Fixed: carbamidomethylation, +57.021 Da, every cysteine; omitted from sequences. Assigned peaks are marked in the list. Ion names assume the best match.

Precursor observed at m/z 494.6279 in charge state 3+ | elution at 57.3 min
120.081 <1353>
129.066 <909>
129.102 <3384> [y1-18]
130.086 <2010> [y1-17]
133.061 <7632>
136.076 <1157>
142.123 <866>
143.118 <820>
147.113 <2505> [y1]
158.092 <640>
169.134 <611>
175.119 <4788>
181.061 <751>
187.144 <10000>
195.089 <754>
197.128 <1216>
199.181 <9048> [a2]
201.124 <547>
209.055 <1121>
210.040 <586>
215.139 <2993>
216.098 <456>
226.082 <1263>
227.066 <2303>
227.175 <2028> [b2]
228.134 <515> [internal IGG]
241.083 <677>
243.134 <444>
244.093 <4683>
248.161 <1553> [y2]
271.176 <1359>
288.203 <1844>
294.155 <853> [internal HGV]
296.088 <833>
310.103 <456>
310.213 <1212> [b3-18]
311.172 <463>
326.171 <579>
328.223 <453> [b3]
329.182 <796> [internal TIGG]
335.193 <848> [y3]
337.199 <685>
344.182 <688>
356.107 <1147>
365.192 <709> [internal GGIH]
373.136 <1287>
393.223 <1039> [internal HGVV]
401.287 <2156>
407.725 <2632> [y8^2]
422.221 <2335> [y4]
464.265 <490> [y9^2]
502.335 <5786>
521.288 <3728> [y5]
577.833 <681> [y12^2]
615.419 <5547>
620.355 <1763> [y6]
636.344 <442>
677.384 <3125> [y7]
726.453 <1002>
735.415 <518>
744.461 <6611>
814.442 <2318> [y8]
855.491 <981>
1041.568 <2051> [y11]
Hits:
- IITIGGIHGVVSSTK [very high]
Mods: none; Chemical formula: C66H116N18O20; Calculated monoisotopic mass: 1480.8613 Da; Mass error: +0.4 ppm; Matched intensity: 37%; Cleavages seen: 12 of 14; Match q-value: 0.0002; Taxon: Treponema denticola; Observed mass: 1480.862 Da

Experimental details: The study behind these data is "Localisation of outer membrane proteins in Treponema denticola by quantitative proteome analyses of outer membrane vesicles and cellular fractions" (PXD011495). Sample: Treponema denticola ATCC 35405. Experimental condition: strain: ATCC 35405. Digested with trypsin. MS instrument: Q Exactive.